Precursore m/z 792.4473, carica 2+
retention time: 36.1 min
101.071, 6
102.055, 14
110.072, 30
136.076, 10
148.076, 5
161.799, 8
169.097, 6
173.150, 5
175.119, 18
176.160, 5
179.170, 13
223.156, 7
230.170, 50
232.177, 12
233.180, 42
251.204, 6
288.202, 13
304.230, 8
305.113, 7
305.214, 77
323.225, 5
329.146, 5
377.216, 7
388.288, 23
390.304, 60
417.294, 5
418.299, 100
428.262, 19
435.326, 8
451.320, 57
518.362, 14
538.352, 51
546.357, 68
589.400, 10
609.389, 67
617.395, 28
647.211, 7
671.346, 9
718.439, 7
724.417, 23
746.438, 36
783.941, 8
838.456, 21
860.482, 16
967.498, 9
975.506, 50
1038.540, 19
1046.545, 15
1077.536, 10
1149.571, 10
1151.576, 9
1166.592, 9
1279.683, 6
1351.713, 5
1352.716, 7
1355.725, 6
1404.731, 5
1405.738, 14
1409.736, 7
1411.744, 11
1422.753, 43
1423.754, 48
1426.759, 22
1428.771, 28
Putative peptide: [TMTpro]-LQAENDASK[TMTpro] [99%]
Mods: a TMTpro tag on the N-terminus and a TMTpro tag on K9
Calculated monoisotopic mass: 1582.8812 Da
Source protein: Kinesin-1 heavy chain (KIF5B, P33176)
Protein positions: 477-485
Protein's organism: Homo sapiens
Fragment matches:
101.071, 6 (immonium Q)
102.055, 14 (immonium E)
110.072, 30 (unknown)
136.076, 10 (unknown)
148.076, 5 (unknown)
161.799, 8 (unknown)
169.097, 6 (unknown)
173.150, 5 (unknown)
175.119, 18 (unknown)
176.160, 5 (unknown)
179.170, 13 (unknown)
223.156, 7 (unknown)
230.170, 50 (unknown)
232.177, 12 (unknown)
233.180, 42 (unknown)
251.204, 6 (unknown)
288.202, 13 (unknown)
304.230, 8 (unknown)
305.113, 7 (unknown)
305.214, 77 (tag ion)
323.225, 5 (unknown)
329.146, 5 (int. QAE)
377.216, 7 (unknown)
388.288, 23 (unknown)
390.304, 60 (a1+)
417.294, 5 (unknown)
418.299, 100 (b1+)
428.262, 19 (unknown)
435.326, 8 (unknown)
451.320, 57 (y1+)
518.362, 14 (a2+)
538.352, 51 (y2+)
546.357, 68 (b2+)
589.400, 10 (a3+)
609.389, 67 (y3+)
617.395, 28 (b3+)
647.211, 7 (unknown)
671.346, 9 (unknown)
718.439, 7 (a4+)
724.417, 23 (y4+)
746.438, 36 (b4+)
783.941, 8 (precursor-NH3++)
838.456, 21 (y5+)
860.482, 16 (b5+)
967.498, 9 (y6+)
975.506, 50 (b6+)
1038.540, 19 (y7+)
1046.545, 15 (b7+)
1077.536, 10 (unknown)
1149.571, 10 (y8-NH3+)
1151.576, 9 (unknown)
1166.592, 9 (y8+)
1279.683, 6 (unknown)
1351.713, 5 (unknown)
1352.716, 7 (unknown)
1355.725, 6 (unknown)
1404.731, 5 (unknown)
1405.738, 14 (unknown)
1409.736, 7 (unknown)
1411.744, 11 (unknown)
1422.753, 43 (unknown)
1423.754, 48 (unknown)
1426.759, 22 (unknown)
1428.771, 28 (unknown)

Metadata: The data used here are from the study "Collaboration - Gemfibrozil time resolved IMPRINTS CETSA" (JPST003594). The material is from Homo sapiens. Sample details: strain: PC3; fraction: 8. Proteolytic enzyme: trypsin. Spectra were acquired by HCD fragmentation; the instrument was Q Exactive.